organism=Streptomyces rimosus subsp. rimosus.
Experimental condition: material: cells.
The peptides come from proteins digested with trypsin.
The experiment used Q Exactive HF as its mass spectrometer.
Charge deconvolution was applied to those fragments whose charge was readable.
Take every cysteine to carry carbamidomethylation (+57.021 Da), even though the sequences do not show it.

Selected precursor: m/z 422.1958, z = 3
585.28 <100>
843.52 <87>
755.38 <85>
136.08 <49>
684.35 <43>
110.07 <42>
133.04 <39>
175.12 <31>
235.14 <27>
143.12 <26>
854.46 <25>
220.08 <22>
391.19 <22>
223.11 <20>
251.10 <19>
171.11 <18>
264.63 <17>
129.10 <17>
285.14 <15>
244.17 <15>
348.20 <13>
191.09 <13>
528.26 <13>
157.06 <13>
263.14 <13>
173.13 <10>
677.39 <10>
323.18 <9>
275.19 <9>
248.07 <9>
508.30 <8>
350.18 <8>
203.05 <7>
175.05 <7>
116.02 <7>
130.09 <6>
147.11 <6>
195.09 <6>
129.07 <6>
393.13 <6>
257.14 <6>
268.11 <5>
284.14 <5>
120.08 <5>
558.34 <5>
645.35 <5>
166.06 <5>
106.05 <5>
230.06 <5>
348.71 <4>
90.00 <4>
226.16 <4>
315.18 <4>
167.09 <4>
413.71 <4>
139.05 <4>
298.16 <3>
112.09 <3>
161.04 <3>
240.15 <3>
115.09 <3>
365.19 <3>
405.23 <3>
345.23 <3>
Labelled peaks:
y1 +R	175.12
y3 +SE	391.19
y4 +H	528.26
y4²⁺	264.63
y5 +G	585.28
y6 +V	684.35
y7 +A	755.38
y8 +V	854.46
b2 +CS	248.07
y5-H2O²⁺	284.14
b2-H2O	230.06
b3-H2O	393.13
a1	133.04
a2	220.08
internal VA-CO	143.12
internal GH-CO	167.09
internal VA	171.11
internal GH	195.09
internal SY-CO	223.11
internal YV-CO	235.14
internal SY	251.10
internal YV	263.14
internal SYV	350.18
internal AVGH	365.19
H immonium	110.07
R-NH3 immonium	112.09
Y immonium	136.08
Shortlist:
- CSYVAVGHSER 99%
Chemical formula: C52H81N17O18S
Calculated mass: 1263.5666 Da
Error: -0.8 ppm
Share of listed intensity explained: 66%
Observed mass: 1263.566 Da
Residues the ladder does not order: C1-S2, S9-E10